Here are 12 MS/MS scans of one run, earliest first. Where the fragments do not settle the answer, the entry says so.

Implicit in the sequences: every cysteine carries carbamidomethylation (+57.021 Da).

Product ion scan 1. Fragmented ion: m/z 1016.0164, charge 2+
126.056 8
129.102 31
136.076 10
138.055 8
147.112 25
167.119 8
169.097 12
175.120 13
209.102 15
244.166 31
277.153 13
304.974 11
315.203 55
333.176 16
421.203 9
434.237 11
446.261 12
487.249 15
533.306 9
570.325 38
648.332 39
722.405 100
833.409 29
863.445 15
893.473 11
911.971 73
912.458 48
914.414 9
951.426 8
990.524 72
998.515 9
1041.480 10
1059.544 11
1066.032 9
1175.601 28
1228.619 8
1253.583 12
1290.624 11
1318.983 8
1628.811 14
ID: HAPPPAAVN(+0.98)GQPPPEPSAPAK [very strong, 98%]
Mods: deamidation on N9
Explained intensity: 50%
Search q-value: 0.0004
Residues the ladder does not order: H1-A2, P5-V8, G10-Q11, P13-E15, P16-A18, P19-A20
Peak labels:
126.056 8 ?
129.102 31 y1-18
136.076 10 ?
138.055 8 ?
147.112 25 y1
167.119 8 ?
169.097 12 int. AP
175.120 13 ?
209.102 15 b2
244.166 31 ?
277.153 13 ?
304.974 11 ?
315.203 55 y3
333.176 16 ?
421.203 9 ?
434.237 11 int. PPPAA
446.261 12 ?
487.249 15 y10-17^2
533.306 9 int. PPPAAV
570.325 38 y6
648.332 39 ?
722.405 100 ?
833.409 29 ?
863.445 15 y18^2
893.473 11 y9
911.971 73 y19^2
912.458 48 ?
914.414 9 ?
951.426 8 ?
990.524 72 y10
998.515 9 ?
1041.480 10 ?
1059.544 11 ?
1066.032 9 ?
1175.601 28 y12
1228.619 8 ?
1253.583 12 ?
1290.624 11 y13
1318.983 8 ?
1628.811 14 y17

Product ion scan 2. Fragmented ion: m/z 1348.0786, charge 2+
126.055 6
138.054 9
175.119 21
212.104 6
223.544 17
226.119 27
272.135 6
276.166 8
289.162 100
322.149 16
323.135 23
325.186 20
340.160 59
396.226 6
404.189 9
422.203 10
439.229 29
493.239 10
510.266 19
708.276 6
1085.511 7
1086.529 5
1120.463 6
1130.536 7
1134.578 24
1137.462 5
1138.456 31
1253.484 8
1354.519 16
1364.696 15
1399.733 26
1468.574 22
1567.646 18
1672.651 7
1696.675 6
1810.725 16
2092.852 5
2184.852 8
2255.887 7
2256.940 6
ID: NPQVASTWNEVNTNSNTQCGSN(+0.98)NR with an M+2 precursor [strong, 90%]
Mods: deamidation on N22
Explained intensity: 62%
Residues the ladder does not order: N1-P2, S6-N14, S15-Q18, C19-S21
Peak labels:
126.055 6 ?
138.054 9 ?
175.119 21 y1
212.104 6 b2
223.544 17 ?
226.119 27 int. PQ
272.135 6 y2-17
276.166 8 ?
289.162 100 y2
322.149 16 b3-18
323.135 23 b3-17
325.186 20 int. PQV
340.160 59 b3
396.226 6 int. PQVA
404.189 9 y3
422.203 10 b4-17
439.229 29 b4
493.239 10 b5-17
510.266 19 b5
708.276 6 y6
1085.511 7 ?
1086.529 5 ?
1120.463 6 y10-18
1130.536 7 ?
1134.578 24 ?
1137.462 5 ?
1138.456 31 y10
1253.484 8 ?
1354.519 16 ?
1364.696 15 ?
1399.733 26 ?
1468.574 22 ?
1567.646 18 ?
1672.651 7 ?
1696.675 6 ?
1810.725 16 ?
2092.852 5 ?
2184.852 8 ?
2255.887 7 ?
2256.940 6 ?

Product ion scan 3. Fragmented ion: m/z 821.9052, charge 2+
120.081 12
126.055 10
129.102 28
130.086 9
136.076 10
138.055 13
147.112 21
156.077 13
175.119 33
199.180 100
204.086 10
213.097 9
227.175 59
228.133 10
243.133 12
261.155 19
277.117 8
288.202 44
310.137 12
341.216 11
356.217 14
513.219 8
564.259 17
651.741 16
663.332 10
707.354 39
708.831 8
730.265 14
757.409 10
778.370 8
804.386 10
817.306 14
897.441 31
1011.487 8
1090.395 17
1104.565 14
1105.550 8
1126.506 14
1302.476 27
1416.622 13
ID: ILEFENPHVTSN(+0.98)NK [strong, 90%]; ILEFENPHVTSNN(+0.98)K [very weak, 5%]
Same sequence; the site is what is uncertain.
Mods: deamidation on N12
Explained intensity: 49%
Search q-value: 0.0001
Residues the ladder does not order: F4-E5, P7-H8, T10-N12
Peak labels for the leading candidate:
120.081 12 Imm-F
126.055 10 ?
129.102 28 y1-18
130.086 9 y1-17
136.076 10 ?
138.055 13 ?
147.112 21 y1
156.077 13 ?
175.119 33 ?
199.180 100 a2
204.086 10 ?
213.097 9 ?
227.175 59 b2
228.133 10 ?
243.133 12 int. LE
261.155 19 y2
277.117 8 int. EF
288.202 44 ?
310.137 12 ?
341.216 11 ?
356.217 14 b3
513.219 8 ?
564.259 17 y5
651.741 16 ?
663.332 10 y6
707.354 39 ?
708.831 8 y12^2
730.265 14 ?
757.409 10 ?
778.370 8 ?
804.386 10 ?
817.306 14 ?
897.441 31 y8
1011.487 8 y9
1090.395 17 ?
1104.565 14 ?
1105.550 8 ?
1126.506 14 ?
1302.476 27 ?
1416.622 13 y12

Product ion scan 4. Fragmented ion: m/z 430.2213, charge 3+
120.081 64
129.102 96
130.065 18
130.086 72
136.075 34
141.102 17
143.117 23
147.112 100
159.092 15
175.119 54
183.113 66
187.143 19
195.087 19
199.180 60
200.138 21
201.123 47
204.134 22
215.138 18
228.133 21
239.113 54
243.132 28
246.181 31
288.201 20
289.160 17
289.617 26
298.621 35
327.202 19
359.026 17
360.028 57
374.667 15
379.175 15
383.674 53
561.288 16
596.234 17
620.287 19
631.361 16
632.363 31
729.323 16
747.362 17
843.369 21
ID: SNTHEFVN(+0.98)LVK [very weak, 15%]; EELIRWEEGK [very weak, 10%]; SN(+0.98)THEFVNLVK [very weak, 10%]; none of these [moderate, 65%]
Peak labels for the leading candidate:
120.081 64 Imm-F
129.102 96 y1-18
130.065 18 ?
130.086 72 y1-17
136.075 34 ?
141.102 17 ?
143.117 23 ?
147.112 100 y1
159.092 15 ?
175.119 54 ?
183.113 66 ?
187.143 19 ?
195.087 19 ?
199.180 60 ?
200.138 21 ?
201.123 47 ?
204.134 22 ?
215.138 18 ?
228.133 21 ?
239.113 54 ?
243.132 28 ?
246.181 31 y2
288.201 20 ?
289.160 17 ?
289.617 26 ?
298.621 35 ?
327.202 19 ?
359.026 17 ?
360.028 57 ?
374.667 15 ?
379.175 15 ?
383.674 53 ?
561.288 16 ?
596.234 17 ?
620.287 19 ?
631.361 16 ?
632.363 31 ?
729.323 16 ?
747.362 17 ?
843.369 21 ?

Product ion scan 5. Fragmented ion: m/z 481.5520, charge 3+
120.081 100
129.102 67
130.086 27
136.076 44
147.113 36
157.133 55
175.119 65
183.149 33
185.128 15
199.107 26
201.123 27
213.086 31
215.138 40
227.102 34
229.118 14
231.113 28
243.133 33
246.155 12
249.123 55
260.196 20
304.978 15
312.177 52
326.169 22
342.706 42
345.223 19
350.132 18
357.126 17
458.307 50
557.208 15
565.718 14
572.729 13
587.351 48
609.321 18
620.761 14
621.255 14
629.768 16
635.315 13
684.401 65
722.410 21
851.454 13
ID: LAPDYDALDVANK with a calcium ion in place of two protons (+37.947 Da); the site is not settled [very weak, 35%]; none of these [moderate, 65%]
Peak labels:
120.081 100 ?
129.102 67 y1-18
130.086 27 y1-17
136.076 44 Imm-Y
147.113 36 y1
157.133 55 a2
175.119 65 ?
183.149 33 ?
185.128 15 b2
199.107 26 ?
201.123 27 ?
213.086 31 ?
215.138 40 ?
227.102 34 ?
229.118 14 ?
231.113 28 ?
243.133 33 ?
246.155 12 ?
249.123 55 ?
260.196 20 ?
304.978 15 ?
312.177 52 ?
326.169 22 ?
342.706 42 ?
345.223 19 ?
350.132 18 ?
357.126 17 ?
458.307 50 ?
557.208 15 ?
565.718 14 ?
572.729 13 y10-17^2
587.351 48 ?
609.321 18 ?
620.761 14 y11-18^2
621.255 14 y11-17^2
629.768 16 y11^2
635.315 13 ?
684.401 65 ?
722.410 21 ?
851.454 13 ?

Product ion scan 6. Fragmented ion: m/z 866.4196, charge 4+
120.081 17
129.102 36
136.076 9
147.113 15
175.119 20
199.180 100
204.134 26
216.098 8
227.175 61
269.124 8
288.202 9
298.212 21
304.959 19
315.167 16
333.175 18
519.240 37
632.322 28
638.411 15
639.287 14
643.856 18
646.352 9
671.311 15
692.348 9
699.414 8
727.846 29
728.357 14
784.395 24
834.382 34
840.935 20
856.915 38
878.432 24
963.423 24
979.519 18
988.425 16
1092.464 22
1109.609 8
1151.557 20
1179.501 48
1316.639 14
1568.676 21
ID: LIAASSRPNQAGSEGQLVLSSSQSEESDLGEEGK with an M+2 precursor [strong, 90%]
Mods: none
Explained intensity: 61%
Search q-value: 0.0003
Residues the ladder does not order: A4-R7, P8-A11, G12-Q16, V18-Q23, S27-D28, G30-E31
Peak labels:
120.081 17 ?
129.102 36 y1-18
136.076 9 ?
147.113 15 y1
175.119 20 ?
199.180 100 a2
204.134 26 y2
216.098 8 int. SQ
227.175 61 b2
269.124 8 ?
288.202 9 ?
298.212 21 b3
304.959 19 ?
315.167 16 y3-18
333.175 18 y3
519.240 37 y5
632.322 28 y6
638.411 15 ?
639.287 14 ?
643.856 18 ?
646.352 9 ?
671.311 15 ?
692.348 9 ?
699.414 8 b7
727.846 29 ?
728.357 14 ?
784.395 24 b16^2
834.382 34 y8
840.935 20 b17^2
856.915 38 ?
878.432 24 ?
963.423 24 y9
979.519 18 ?
988.425 16 ?
1092.464 22 y10
1109.609 8 b11
1151.557 20 ?
1179.501 48 y11
1316.639 14 ?
1568.676 21 ?

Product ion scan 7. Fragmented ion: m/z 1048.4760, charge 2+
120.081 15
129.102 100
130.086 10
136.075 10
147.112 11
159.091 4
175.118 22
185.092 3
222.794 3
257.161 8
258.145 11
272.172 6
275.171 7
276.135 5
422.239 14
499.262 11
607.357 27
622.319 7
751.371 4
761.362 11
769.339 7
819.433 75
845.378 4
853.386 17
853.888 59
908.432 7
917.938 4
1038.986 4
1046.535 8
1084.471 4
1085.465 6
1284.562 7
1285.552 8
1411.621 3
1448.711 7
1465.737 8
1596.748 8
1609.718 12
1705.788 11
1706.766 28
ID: EMKPPTSQEEWEAEFQK with an M+2 precursor [weak, 60%]; EMKPPTSQ(+0.98)EEWEAEFQK with an M+1 precursor [very weak, 30%]
A deamidated peptide is hard to tell from a heavier isotope of the unmodified one.
Peak labels for the leading candidate:
120.081 15 Imm-F
129.102 100 y1-18
130.086 10 y1-17
136.075 10 ?
147.112 11 y1
159.091 4 Imm-W
175.118 22 ?
185.092 3 ?
222.794 3 ?
257.161 8 y2-18
258.145 11 y2-17
272.172 6 ?
275.171 7 y2
276.135 5 ?
422.239 14 y3
499.262 11 ?
607.357 27 ?
622.319 7 y5
751.371 4 ?
761.362 11 ?
769.339 7 ?
819.433 75 ?
845.378 4 ?
853.386 17 y14^2
853.888 59 y14^2 iso1
908.432 7 y15-18^2
917.938 4 ?
1038.986 4 ?
1046.535 8 ?
1084.471 4 ?
1085.465 6 ?
1284.562 7 ?
1285.552 8 ?
1411.621 3 ?
1448.711 7 ?
1465.737 8 ?
1596.748 8 ?
1609.718 12 ?
1705.788 11 ?
1706.766 28 ?

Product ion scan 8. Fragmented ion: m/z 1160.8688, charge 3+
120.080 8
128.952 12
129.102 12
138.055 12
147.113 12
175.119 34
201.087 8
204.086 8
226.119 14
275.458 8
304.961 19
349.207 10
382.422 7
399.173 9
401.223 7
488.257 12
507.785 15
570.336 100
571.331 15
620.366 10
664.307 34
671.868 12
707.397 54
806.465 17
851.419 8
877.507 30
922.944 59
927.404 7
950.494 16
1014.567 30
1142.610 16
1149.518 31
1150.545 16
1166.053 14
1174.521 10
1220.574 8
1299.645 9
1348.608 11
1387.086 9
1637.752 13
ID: RGTFSDQELDAQSLDDEDDSLQHAVHPALNR with an M+1 precursor [strong, 90%]
Mods: none
Explained intensity: 57%
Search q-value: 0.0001
Residues the ladder does not order: R1-D6, Q7-D10, S13-D16, E17-D19, S20-L21, P27-N30
Peak labels:
120.080 8 Imm-F
128.952 12 ?
129.102 12 ?
138.055 12 ?
147.113 12 ?
175.119 34 y1
201.087 8 ?
204.086 8 ?
226.119 14 ?
275.458 8 ?
304.961 19 ?
349.207 10 ?
382.422 7 ?
399.173 9 ?
401.223 7 ?
488.257 12 ?
507.785 15 y9^2
570.336 100 y5
571.331 15 ?
620.366 10 ?
664.307 34 b6
671.868 12 y12^2
707.397 54 y6
806.465 17 y7
851.419 8 y15^2
877.507 30 y8
922.944 59 ?
927.404 7 ?
950.494 16 ?
1014.567 30 y9
1142.610 16 y10
1149.518 31 b10
1150.545 16 ?
1166.053 14 y21^2
1174.521 10 ?
1220.574 8 b11
1299.645 9 ?
1348.608 11 b12
1387.086 9 ?
1637.752 13 ?

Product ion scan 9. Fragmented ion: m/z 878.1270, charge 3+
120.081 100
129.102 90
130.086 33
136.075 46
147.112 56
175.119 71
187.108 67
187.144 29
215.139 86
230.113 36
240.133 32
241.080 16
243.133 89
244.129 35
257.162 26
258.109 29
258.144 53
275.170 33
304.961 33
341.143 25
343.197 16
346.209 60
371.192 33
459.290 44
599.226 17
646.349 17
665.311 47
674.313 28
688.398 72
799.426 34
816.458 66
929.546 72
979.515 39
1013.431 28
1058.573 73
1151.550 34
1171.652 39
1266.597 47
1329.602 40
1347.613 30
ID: LEQEESTKDSVTILELQTQLAQK with an M+1 precursor [very strong, 99%]
Mods: none
Explained intensity: 71%
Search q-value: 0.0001
Residues the ladder does not order: L1-E2, E4-T12, T18-Q19
Peak labels:
120.081 100 ?
129.102 90 y1-18
130.086 33 y1-17
136.075 46 ?
147.112 56 y1
175.119 71 ?
187.108 67 int. SV
187.144 29 ?
215.139 86 a2
230.113 36 int. QT
240.133 32 ?
241.080 16 ?
243.133 89 b2
244.129 35 int. KD
257.162 26 y2-18
258.109 29 int. EQ
258.144 53 y2-17
275.170 33 y2
304.961 33 ?
341.143 25 ?
343.197 16 a3
346.209 60 y3
371.192 33 b3
459.290 44 y4
599.226 17 ?
646.349 17 ?
665.311 47 b12-18^2
674.313 28 b12^2
688.398 72 y6
799.426 34 y7-17
816.458 66 y7
929.546 72 y8
979.515 39 ?
1013.431 28 ?
1058.573 73 y9
1151.550 34 ?
1171.652 39 y10
1266.597 47 ?
1329.602 40 b12-18
1347.613 30 b12

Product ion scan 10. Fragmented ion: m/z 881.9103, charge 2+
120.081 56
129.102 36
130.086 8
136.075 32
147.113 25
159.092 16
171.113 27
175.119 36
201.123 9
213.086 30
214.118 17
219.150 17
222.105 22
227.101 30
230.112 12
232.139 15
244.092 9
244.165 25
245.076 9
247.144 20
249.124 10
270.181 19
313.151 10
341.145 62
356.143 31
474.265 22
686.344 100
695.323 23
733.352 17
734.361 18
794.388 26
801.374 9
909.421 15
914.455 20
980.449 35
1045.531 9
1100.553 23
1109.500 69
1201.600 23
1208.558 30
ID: VNPDQVEADVGNYWR with an M+1 precursor [very strong, 99%]
Mods: none
Explained intensity: 35%
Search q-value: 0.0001
Residues the ladder does not order: V1-N2, P3-Q5, G11-W14
Peak labels:
120.081 56 ?
129.102 36 ?
130.086 8 ?
136.075 32 Imm-Y
147.113 25 ?
159.092 16 Imm-W
171.113 27 ?
175.119 36 y1
201.123 9 ?
213.086 30 ?
214.118 17 b2
219.150 17 ?
222.105 22 ?
227.101 30 ?
230.112 12 ?
232.139 15 ?
244.092 9 ?
244.165 25 ?
245.076 9 ?
247.144 20 ?
249.124 10 ?
270.181 19 ?
313.151 10 ?
341.145 62 int. PDQ
356.143 31 ?
474.265 22 ?
686.344 100 ?
695.323 23 y5
733.352 17 ?
734.361 18 ?
794.388 26 y6
801.374 9 ?
909.421 15 y7
914.455 20 ?
980.449 35 y8
1045.531 9 ?
1100.553 23 ?
1109.500 69 y9
1201.600 23 ?
1208.558 30 y10

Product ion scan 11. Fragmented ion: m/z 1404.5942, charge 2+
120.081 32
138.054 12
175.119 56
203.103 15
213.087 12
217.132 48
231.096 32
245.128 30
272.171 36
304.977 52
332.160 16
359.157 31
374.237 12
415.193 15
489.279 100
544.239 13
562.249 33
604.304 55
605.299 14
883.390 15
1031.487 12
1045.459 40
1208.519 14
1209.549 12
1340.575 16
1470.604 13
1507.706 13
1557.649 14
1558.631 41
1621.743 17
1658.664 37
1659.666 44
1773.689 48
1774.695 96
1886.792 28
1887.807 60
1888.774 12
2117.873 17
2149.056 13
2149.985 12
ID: TEQPFSTELN(+0.98)TSMMYYYDDGTGVR with an M+2 precursor [strong, 90%]
Mods: deamidation on N10
Explained intensity: 72%
Residues the ladder does not order: T1-E2, P4-E8, Y16-D18, G20-V23
Peak labels:
120.081 32 Imm-F
138.054 12 ?
175.119 56 y1
203.103 15 a2
213.087 12 b2-18
217.132 48 int. PF-28
231.096 32 b2
245.128 30 int. PF
272.171 36 ?
304.977 52 ?
332.160 16 int. PFS
359.157 31 b3
374.237 12 ?
415.193 15 ?
489.279 100 y5
544.239 13 ?
562.249 33 int. PFSTE
604.304 55 y6
605.299 14 ?
883.390 15 ?
1031.487 12 ?
1045.459 40 y9
1208.519 14 y10
1209.549 12 ?
1340.575 16 ?
1470.604 13 y12
1507.706 13 ?
1557.649 14 y13
1558.631 41 ?
1621.743 17 ?
1658.664 37 y14
1659.666 44 y14 iso1
1773.689 48 y15
1774.695 96 y15 iso1
1886.792 28 y16
1887.807 60 y16 iso1
1888.774 12 ?
2117.873 17 ?
2149.056 13 ?
2149.985 12 ?

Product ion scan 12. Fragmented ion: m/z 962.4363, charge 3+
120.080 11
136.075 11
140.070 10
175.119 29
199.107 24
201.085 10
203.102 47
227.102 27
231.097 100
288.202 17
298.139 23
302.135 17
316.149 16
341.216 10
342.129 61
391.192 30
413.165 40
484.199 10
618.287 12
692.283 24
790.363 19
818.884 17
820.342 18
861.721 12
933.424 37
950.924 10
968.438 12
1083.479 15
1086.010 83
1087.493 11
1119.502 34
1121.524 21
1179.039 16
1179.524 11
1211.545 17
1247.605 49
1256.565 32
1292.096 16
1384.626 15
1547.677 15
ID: TEAPEDAPGVQELYQHWLQGEDSER with an M+1 precursor [very strong, 99%]
Mods: none
Explained intensity: 75%
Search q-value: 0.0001
Residues the ladder does not order: T1-E2, P4-E5, P8-L13, G20-D22, S23-E24
Peak labels:
120.080 11 ?
136.075 11 Imm-Y
140.070 10 ?
175.119 29 y1
199.107 24 int. PE-28
201.085 10 int. EA
203.102 47 a2
227.102 27 int. PE
231.097 100 b2
288.202 17 ?
298.139 23 int. EAP
302.135 17 b3
316.149 16 ?
341.216 10 ?
342.129 61 int. PED
391.192 30 y3
413.165 40 int. APED
484.199 10 ?
618.287 12 ?
692.283 24 y6
790.363 19 ?
818.884 17 ?
820.342 18 y7
861.721 12 ?
933.424 37 y8
950.924 10 y15-17^2
968.438 12 ?
1083.479 15 ?
1086.010 83 y18^2
1087.493 11 ?
1119.502 34 y9
1121.524 21 y19^2
1179.039 16 y20^2
1179.524 11 ?
1211.545 17 ?
1247.605 49 ?
1256.565 32 y10
1292.096 16 y22^2
1384.626 15 y11
1547.677 15 y12

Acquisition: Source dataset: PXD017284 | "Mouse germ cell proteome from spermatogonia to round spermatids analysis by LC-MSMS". Sample origin: Mus musculus. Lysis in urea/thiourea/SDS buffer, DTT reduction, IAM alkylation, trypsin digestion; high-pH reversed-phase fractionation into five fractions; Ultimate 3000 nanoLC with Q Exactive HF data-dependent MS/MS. Enzyme: trypsin. Instrument: Q Exactive HF, HCD.